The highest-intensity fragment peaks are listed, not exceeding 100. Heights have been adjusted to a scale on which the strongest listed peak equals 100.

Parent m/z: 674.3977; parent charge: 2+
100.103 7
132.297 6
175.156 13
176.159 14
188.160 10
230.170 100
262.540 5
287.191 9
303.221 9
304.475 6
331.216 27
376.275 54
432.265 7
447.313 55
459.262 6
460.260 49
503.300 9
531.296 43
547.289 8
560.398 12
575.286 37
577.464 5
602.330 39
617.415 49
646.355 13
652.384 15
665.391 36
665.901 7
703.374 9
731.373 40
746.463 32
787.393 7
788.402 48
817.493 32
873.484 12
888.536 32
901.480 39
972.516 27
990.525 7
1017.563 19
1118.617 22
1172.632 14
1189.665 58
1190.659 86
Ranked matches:
1) (+229.16)-TEAAEGIAK(+229.16) (0.99)
Modifications: a TMT 6/10/11-plex tag on the N-terminus and a TMT 6/10/11-plex tag on K9
Bonds covered: 8 of 8
From protein: Non-SMC condensin I complex subunit G (NCAPG, A0A1D5PE93)
Residues: 715-723
Protein's organism: Gallus gallus
Labelled peaks: 376.275 = y1; 447.313 = y2; 560.398 = y3; 617.415 = y4; 746.463 = y5; 817.493 = y6; 888.536 = y7; 1017.563 = y8; 331.216 = b1; 460.260 = b2; 531.296 = b3; 602.330 = b4; 731.373 = b5; 788.402 = b6; 901.480 = b7; 972.516 = b8; 303.221 = a1; 432.265 = a2; 503.300 = a3; 873.484 = a7; 665.391 = precursor-18^2; 230.170 = intact tag

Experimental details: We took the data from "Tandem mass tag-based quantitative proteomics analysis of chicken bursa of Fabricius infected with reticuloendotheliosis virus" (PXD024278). The sample analysed here came from Gallus gallus. The sample: strain: specific-pathogen-free chicken; material: bursa of Fabricius; fraction: 5. Enzymatic digestion was performed using trypsin. The instrument was Q Exactive Plus, and the fragmentation method was HCD.